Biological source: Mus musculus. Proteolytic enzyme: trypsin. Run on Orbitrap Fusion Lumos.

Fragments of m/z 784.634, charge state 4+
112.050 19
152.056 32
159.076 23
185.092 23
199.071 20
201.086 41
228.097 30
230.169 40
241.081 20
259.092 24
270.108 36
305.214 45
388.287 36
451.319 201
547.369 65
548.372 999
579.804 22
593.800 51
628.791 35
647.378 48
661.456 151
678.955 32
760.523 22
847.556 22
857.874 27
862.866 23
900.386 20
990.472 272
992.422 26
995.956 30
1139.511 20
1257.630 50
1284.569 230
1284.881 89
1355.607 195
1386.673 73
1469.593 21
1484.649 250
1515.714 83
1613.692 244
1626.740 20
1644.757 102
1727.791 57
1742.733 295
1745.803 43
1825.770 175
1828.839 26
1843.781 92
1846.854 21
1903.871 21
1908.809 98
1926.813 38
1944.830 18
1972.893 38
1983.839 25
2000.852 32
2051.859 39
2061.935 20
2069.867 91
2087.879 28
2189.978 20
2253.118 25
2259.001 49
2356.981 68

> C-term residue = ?
Lysine, written K.

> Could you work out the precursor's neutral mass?
3134.507 Da, calculated as (m/z − 1.00728) × 4.

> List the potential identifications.
(tmtpro)-RADNC(cam)S(ph)PVAEEETTGSAESVLPK(tmtpro)
Match confidence: 99%
Lower-ranked matches: none found

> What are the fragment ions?
159.076 [int(TG)], 201.086 [int(AE)], 241.081 [int(EE-H2O)], 259.092 [int(EE)], 305.214 [tag ion], 451.319 [y1], 548.372 [y2], 593.800 [b8-H3PO4²⁺], 647.378 [b3], 661.456 [y3], 760.523 [y4], 847.556 [y5], 862.866 [b12-H2O²⁺], 990.472 [b6-H3PO4], 992.422 [b15-H2O²⁺], 995.956 [b16-H3PO4²⁺], 1139.511 [b19-H3PO4²⁺], 1257.630 [b9-H3PO4], 1284.569 [b8], 1355.607 [b9], 1386.673 [b10-H3PO4], 1484.649 [b10], 1515.714 [b11-H3PO4], 1613.692 [b11], 1644.757 [b12-H3PO4], 1742.733 [b12], 1745.803 [b13-H3PO4], 1825.770 [b13-H2O], 1843.781 [b13], 1846.854 [b14-H3PO4], 1903.871 [b15-H3PO4], 1926.813 [b14-H2O], 1944.830 [b14], 1983.839 [b15-H2O], 2061.935 [b17-H3PO4]

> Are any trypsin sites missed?
Yes: after R1 (1 in all).